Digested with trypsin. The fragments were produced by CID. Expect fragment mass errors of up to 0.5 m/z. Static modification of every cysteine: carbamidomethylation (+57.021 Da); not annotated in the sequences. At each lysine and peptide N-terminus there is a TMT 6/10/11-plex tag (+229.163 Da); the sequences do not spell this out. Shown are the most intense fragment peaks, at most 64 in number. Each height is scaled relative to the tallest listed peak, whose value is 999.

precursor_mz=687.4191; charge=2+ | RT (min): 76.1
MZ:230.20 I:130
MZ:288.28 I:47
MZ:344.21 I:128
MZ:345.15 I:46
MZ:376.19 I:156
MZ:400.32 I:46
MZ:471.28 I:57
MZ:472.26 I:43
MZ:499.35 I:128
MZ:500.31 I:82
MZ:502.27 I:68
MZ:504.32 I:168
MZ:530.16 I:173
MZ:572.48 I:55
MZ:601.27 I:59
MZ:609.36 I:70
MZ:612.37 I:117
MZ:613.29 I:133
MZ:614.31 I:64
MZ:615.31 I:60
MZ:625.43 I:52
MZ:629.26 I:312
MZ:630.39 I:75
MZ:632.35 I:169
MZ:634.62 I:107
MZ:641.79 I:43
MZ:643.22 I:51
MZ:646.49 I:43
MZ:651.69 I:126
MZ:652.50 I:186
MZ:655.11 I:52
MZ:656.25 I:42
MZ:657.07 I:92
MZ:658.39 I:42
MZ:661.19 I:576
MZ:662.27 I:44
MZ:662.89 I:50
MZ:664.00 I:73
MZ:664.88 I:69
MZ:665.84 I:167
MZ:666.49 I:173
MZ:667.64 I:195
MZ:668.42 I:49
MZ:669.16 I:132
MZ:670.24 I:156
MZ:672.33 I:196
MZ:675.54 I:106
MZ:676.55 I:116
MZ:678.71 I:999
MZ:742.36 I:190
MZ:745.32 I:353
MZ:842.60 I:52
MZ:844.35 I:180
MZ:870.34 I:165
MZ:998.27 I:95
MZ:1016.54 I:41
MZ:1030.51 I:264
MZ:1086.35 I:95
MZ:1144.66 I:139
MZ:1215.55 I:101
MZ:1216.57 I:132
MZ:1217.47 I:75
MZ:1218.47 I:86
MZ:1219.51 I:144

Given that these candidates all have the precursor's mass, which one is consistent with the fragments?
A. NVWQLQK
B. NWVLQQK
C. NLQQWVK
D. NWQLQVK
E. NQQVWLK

Result: B, NWVLQQK. Matches among the b and y ions: 8 for A, 12 for B, 5 for C, 7 for D and 6 for E.

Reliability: almost certain
Fragment annotation:
ion	m/z
b1	344.21
y1	376.19
a2	502.27
y2	504.32
b2	530.16
a3	601.27
b3-NH3	612.37
b3	629.26
b3 13C	630.39
y3	632.35
p-H2O²⁺	678.71
b4	742.36
y4	745.32
y5	844.35
b5	870.34
y6	1030.51